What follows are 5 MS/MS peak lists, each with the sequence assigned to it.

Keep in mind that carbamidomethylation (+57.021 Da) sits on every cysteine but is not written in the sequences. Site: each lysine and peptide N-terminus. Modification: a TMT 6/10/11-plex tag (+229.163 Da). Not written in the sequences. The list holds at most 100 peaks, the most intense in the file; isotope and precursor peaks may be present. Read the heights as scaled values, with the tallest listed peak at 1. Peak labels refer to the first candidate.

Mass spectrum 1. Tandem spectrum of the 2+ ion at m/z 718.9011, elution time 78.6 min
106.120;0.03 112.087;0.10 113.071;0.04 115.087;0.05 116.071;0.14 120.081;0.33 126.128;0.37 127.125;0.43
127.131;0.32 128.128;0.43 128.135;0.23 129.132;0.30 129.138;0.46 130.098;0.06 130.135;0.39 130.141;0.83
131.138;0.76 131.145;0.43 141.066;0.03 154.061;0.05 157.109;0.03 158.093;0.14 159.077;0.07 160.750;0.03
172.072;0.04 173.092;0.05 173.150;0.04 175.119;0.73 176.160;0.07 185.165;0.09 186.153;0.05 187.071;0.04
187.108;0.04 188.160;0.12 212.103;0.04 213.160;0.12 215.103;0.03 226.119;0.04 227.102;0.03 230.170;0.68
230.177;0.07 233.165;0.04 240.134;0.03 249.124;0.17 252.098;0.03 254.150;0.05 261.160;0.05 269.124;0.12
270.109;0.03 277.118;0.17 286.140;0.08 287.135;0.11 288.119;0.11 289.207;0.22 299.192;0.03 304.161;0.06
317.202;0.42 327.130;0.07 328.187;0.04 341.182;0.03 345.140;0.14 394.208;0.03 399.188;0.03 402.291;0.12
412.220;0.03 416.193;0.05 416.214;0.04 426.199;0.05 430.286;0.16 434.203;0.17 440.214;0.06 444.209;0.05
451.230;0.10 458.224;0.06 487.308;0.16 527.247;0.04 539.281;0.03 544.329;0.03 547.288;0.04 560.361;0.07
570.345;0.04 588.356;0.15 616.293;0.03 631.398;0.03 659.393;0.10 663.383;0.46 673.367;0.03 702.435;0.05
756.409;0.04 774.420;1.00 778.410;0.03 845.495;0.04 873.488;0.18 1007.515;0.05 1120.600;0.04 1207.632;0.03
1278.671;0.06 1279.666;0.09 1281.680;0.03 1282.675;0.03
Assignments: y(1)+ +R = 175.119; y(2)+ +E = 304.161; y(3)+ +F = 451.230; y(5)+ +VI = 663.383; y(6)+ +D = 778.410; y(9)+ +GTA = 1007.515; y(10)+ +L = 1120.600; b(1)+ +S = 317.202; b(2)+ +L = 430.286; b(3)+ +G = 487.308; b(4)+ +T = 588.356; b(5)+ +A = 659.393; b(6)+ +D = 774.420; b(7)+ +V = 873.488; y(1)-H2O+ = 157.109; y(1)-NH3+ = 158.093; y(2)-NH3+ = 287.135; y(3)-NH3+ = 434.203; y(4)-NH3+ = 547.288; b(4)-H2O+ = 570.345; b(6)-H2O+ = 756.409; a(1)+ = 289.207; a(2)+ = 402.291; a(4)+ = 560.361; a(5)+ = 631.398; a(7)+ = 845.495; int GT-H2O = 141.066; int GT = 159.077; int TA = 173.092; int VI-CO = 185.165; int AD = 187.071; int DV-CO = 187.108; int VI = 213.160; int DV = 215.103; int IF-CO = 233.165; int FE-CO = 249.124; int IF = 261.160; int TAD-H2O = 270.109; int FE = 277.118; int ADV = 286.140; int TAD = 288.119; int DVI = 328.187; int GTAD = 345.140; imm R-NH3 = 112.087; imm F = 120.081; cleaved tag = 230.170; reporter ion = 126.128; reporter ion = 127.125; reporter ion = 127.131; reporter ion = 128.128; reporter ion = 128.135; reporter ion = 129.132; reporter ion = 129.138; reporter ion = 130.135; reporter ion = 130.141; reporter ion = 131.138; reporter ion = 131.145
Putative IDs:
#1 SLGTADVIFER, confident, 99%
Elemental formula: C61[13C]4H106N15[15N]O20; Explained intensity: 85%

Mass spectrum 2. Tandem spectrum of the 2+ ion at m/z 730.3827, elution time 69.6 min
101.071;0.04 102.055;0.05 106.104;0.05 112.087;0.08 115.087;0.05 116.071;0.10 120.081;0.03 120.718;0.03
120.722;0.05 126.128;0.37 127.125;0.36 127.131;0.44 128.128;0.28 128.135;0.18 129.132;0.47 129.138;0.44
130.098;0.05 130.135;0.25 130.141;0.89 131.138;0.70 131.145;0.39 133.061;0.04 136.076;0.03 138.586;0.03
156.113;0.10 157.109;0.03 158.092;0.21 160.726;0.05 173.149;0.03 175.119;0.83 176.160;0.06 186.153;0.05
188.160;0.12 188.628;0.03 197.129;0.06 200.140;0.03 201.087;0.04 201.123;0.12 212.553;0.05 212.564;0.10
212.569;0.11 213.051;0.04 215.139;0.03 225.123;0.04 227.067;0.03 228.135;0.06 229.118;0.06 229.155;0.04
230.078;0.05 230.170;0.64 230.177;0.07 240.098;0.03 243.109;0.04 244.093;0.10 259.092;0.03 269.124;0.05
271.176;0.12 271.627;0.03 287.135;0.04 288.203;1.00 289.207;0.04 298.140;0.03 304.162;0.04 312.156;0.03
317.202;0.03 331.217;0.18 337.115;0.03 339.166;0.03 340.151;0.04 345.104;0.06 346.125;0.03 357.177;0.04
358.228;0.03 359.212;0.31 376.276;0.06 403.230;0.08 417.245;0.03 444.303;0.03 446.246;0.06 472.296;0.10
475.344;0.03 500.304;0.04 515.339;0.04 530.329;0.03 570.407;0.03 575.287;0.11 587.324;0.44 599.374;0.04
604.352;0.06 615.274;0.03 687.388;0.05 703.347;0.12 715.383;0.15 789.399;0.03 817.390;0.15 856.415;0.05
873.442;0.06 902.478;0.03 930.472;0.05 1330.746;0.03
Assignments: y(1)+ +R = 175.119; y(2)+ +I = 288.203; y(3)+ +D = 403.230; y(7)+ = 873.442; b(1)+ +E = 359.212; b(2)+ +I = 472.296; b(3)+ +D = 587.324; b(4)+ +Q = 715.383; y(1)-H2O+ = 157.109; y(1)-NH3+ = 158.092; y(2)-NH3+ = 271.176; y(5)-NH3+ = 615.274; y(7)-NH3+ = 856.415; a(1)+ = 331.217; a(2)+ = 444.303; a(4)+ = 687.388; int LN-CO = 200.140; int ID-CO = 201.123; int LN = 228.135; int ID = 229.118; int ND = 230.078; int DQ = 244.093; int NDD = 345.104; int IDQ = 357.177; imm Q = 101.071; imm E = 102.055; imm R-NH3 = 112.087; cleaved tag = 230.170; reporter ion = 126.128; reporter ion = 127.125; reporter ion = 127.131; reporter ion = 128.128; reporter ion = 128.135; reporter ion = 129.132; reporter ion = 129.138; reporter ion = 130.135; reporter ion = 130.141; reporter ion = 131.138; reporter ion = 131.145; y(2)+ isotope = 289.207
Putative IDs:
#1 EIDQLNDDIR, confident, 99%
Elemental formula: C58[13C]4H103N16[15N]O23; Explained intensity: 77%

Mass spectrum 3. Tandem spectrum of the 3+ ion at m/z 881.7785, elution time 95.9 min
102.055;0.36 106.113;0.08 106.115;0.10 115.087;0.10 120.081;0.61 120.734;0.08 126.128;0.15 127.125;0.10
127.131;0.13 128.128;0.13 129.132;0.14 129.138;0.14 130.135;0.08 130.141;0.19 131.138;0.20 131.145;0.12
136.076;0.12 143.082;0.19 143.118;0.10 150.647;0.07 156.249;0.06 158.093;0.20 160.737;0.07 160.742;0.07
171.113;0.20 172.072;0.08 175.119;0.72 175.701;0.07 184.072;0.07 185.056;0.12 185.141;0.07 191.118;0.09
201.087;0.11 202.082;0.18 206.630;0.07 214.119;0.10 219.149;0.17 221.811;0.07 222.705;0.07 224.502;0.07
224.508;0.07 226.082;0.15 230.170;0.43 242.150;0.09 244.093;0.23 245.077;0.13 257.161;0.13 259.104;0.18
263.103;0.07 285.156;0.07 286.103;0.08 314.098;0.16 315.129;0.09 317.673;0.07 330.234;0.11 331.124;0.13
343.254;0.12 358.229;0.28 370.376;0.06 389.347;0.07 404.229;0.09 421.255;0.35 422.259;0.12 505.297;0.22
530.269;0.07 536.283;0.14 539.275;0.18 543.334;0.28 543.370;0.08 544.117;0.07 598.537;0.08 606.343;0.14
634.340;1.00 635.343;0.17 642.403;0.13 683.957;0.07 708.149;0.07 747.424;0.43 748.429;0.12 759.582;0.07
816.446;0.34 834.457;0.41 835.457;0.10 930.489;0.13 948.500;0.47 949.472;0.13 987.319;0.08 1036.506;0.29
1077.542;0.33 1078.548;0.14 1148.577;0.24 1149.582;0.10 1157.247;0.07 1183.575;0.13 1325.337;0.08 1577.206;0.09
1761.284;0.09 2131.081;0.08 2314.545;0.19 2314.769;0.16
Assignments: y(1)+ +R = 175.119; y(3)+ +FV = 421.255; y(4)+ +D = 536.283; y(8)+ = 949.472; y(9)+ +S = 1036.506; y(10)+ +F = 1183.575; b(1)+ +Q = 358.229; b(2)+ +F = 505.297; b(3)+ +E = 634.340; b(4)+ +L = 747.424; b(5)+ +S = 834.457; b(6)+ +N = 948.500; b(7)+ +E = 1077.542; b(8)+ +A = 1148.577; y(1)-NH3+ = 158.093; y(2)-NH3+ = 257.161; y(3)-NH3+ = 404.229; b(5)-H2O+ = 816.446; b(6)-H2O+ = 930.489; a(1)+ = 330.234; a(3)+ = 606.343; int AA-CO = 115.087; int AA = 143.082; int AV-CO = 143.118; int AV = 171.113; int GN = 172.072; int SN-H2O = 184.072; int EA = 201.087; int SN = 202.082; int AAA = 214.119; int NE-H2O = 226.082; int AVA = 242.150; int NE = 244.093; int ED = 245.077; int SGN = 259.104; int DF = 263.103; int GNL = 285.156; int NEA = 315.129; int SNE = 331.124; imm E = 102.055; imm F = 120.081; cleaved tag = 230.170; reporter ion = 126.128; reporter ion = 127.125; reporter ion = 127.131; reporter ion = 128.128; reporter ion = 129.132; reporter ion = 129.138; reporter ion = 130.135; reporter ion = 130.141; reporter ion = 131.138; reporter ion = 131.145; y(3)+ isotope = 422.259; b(3)+ isotope = 635.343; b(4)+ isotope = 748.429; b(5)+ isotope = 835.457; b(7)+ isotope = 1078.548; b(8)+ isotope = 1149.582
Putative IDs:
#1 QFELSNEAVAAAFSGNLEDFVR, confident, 99%
Elemental formula: C115[13C]4H180N29[15N]O38; Explained intensity: 75%

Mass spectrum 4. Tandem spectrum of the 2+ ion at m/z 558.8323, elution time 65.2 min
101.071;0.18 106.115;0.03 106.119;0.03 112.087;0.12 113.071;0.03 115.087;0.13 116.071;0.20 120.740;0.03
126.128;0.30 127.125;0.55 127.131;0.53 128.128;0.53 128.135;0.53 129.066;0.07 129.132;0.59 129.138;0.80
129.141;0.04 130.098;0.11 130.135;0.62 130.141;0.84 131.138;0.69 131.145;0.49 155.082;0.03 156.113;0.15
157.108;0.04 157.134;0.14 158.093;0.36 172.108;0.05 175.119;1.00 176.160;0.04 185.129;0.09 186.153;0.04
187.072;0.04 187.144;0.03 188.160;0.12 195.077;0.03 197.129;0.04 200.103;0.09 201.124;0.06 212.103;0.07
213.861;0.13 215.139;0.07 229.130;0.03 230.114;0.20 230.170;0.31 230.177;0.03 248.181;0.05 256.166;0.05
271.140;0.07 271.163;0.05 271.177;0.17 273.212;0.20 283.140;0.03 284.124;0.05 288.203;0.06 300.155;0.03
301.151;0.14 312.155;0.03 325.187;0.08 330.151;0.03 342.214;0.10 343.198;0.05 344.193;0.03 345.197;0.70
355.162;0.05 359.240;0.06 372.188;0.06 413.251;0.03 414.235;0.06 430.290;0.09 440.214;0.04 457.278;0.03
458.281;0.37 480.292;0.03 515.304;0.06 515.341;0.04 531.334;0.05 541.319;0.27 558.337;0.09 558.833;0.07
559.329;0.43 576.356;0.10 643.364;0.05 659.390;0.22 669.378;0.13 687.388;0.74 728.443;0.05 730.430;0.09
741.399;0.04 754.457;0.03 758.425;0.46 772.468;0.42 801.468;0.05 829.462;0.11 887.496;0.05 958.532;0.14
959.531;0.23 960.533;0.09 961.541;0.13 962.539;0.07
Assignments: y(1)+ +R = 175.119; y(2)+ +L = 288.203; y(3)+ +A = 359.240; y(6)+ +TQA = 659.390; y(7)+ +L = 772.468; b(1)+ +D = 345.197; b(2)+ +L = 458.281; b(4)+ +TQ = 687.388; b(5)+ +A = 758.425; b(6)+ +A = 829.462; y(1)-H2O+ = 157.108; y(1)-NH3+ = 158.093; y(2)-NH3+ = 271.177; y(3)-NH3+ = 342.214; y(4)-NH3+ = 413.251; y(7)-H2O+ = 754.457; b(3)-H2O+ = 541.319; b(4)-H2O+ = 669.378; b(5)-NH3+ = 741.399; a(2)+ = 430.290; a(3)+ = 531.334; a(5)+ = 730.430; a(6)+ = 801.468; parent++ = 558.833; int AL-CO = 157.134; int QA-CO = 172.108; int AL = 185.129; int LT-CO = 187.144; int LT-H2O = 197.129; int QA = 200.103; int TQ-H2O = 212.103; int LT = 215.139; int TQ = 230.114; int AAL = 256.166; int QAA = 271.140; int TQA-H2O = 283.140; int TQA = 301.151; int LTQ-H2O = 325.187; int LTQ = 343.198; int TQAA = 372.188; int LTQA = 414.235; imm Q = 101.071; imm R-NH3 = 112.087; cleaved tag = 230.170; reporter ion = 126.128; reporter ion = 127.125; reporter ion = 127.131; reporter ion = 128.128; reporter ion = 128.135; reporter ion = 129.132; reporter ion = 129.138; reporter ion = 129.141; reporter ion = 130.135; reporter ion = 130.141; reporter ion = 131.138; reporter ion = 131.145
Putative IDs:
#1 DLTQAALR, confident, 99%
Elemental formula: C45[13C]4H86N13[15N]O15; Explained intensity: 80%

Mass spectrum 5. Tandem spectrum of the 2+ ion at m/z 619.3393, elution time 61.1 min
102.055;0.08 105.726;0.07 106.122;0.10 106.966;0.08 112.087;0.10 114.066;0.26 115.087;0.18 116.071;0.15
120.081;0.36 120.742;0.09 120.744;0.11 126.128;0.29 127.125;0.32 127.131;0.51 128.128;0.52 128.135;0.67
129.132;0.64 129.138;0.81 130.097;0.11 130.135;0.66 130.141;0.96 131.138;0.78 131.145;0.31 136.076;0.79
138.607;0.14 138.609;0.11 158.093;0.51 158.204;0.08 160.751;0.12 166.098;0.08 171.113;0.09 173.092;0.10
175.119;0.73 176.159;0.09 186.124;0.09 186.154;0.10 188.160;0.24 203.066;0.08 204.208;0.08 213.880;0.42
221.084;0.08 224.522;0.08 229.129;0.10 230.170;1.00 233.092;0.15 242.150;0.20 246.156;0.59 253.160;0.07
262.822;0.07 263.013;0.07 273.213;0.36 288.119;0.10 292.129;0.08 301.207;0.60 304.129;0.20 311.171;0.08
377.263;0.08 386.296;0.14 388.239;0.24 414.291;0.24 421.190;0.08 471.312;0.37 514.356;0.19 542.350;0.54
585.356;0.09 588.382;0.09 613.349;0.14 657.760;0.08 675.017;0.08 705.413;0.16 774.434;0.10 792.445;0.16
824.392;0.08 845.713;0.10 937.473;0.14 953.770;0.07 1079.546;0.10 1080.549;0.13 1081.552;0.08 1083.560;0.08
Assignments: y(1)+ +R = 175.119; y(2)+ +A = 246.156; y(8)+ = 824.392; y(9)+ +I = 937.473; b(1)+ +A = 301.207; b(2)+ +I = 414.291; b(3)+ +G = 471.312; b(4)+ +A = 542.350; b(5)+ +Y = 705.413; b(6)+ +S = 792.445; y(1)-NH3+ = 158.093; y(2)-NH3+ = 229.129; b(6)-H2O+ = 774.434; a(1)+ = 273.213; a(2)+ = 386.296; a(4)+ = 514.356; int IG = 171.113; int IGA = 242.150; int SAE = 288.119; int GAY = 292.129; imm E = 102.055; imm R-NH3 = 112.087; imm Y = 136.076; cleaved tag = 230.170; reporter ion = 126.128; reporter ion = 127.125; reporter ion = 127.131; reporter ion = 128.128; reporter ion = 128.135; reporter ion = 129.132; reporter ion = 129.138; reporter ion = 130.135; reporter ion = 130.141; reporter ion = 131.138; reporter ion = 131.145
Putative IDs:
#1 AIGAYSAEAR, confident, 99%
Elemental formula: C51[13C]4H89N14[15N]O17; Explained intensity: 72%

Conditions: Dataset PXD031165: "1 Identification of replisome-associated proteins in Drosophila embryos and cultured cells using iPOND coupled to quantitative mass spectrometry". The sample originates from Drosophila melanogaster. The digest was prepared with trypsin. Which fragmentation method? HCD.